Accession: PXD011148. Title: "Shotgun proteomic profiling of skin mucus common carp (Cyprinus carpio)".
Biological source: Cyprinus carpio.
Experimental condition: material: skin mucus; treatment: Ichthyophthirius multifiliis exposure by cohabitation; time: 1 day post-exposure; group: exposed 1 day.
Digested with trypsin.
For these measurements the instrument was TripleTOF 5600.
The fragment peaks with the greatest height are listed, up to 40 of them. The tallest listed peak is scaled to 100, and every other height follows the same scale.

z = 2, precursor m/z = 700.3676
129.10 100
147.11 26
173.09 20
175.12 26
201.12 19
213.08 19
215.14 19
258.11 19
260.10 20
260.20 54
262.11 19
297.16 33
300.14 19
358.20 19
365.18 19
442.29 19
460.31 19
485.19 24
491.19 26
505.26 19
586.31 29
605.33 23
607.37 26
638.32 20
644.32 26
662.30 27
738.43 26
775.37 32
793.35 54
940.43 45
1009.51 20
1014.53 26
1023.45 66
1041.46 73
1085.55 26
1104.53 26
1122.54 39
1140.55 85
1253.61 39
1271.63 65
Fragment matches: 147.11 -> y_1; 260.20 -> y_2; 460.31 -> y_4; 607.37 -> y_5; 738.43 -> y_6; 1014.53 -> y_8; 1085.55 -> y_9; 1271.63 -> y_11; 662.30 -> b_6; 793.35 -> b_7; 940.43 -> b_8; 1041.46 -> b_9; 1140.55 -> b_10; 1253.61 -> b_11; 129.10 -> y_1-H2O; 297.16 -> b_3-H2O; 1023.45 -> b_9-H2O; 1122.54 -> b_10-H2O; 201.12 -> TV internal; 258.11 -> GEA internal
Likeliest peptide: KGEAFEMFTVIK
Confidence in the match: firm
Other contenders: none found
PTMs: none | Formula: C65H102N14O18S | Calculated monoisotopic mass: 1398.7217 Da | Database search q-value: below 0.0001 | Measured neutral mass: 1398.721 Da | Residues the ladder does not order: G2-E3, F5-E6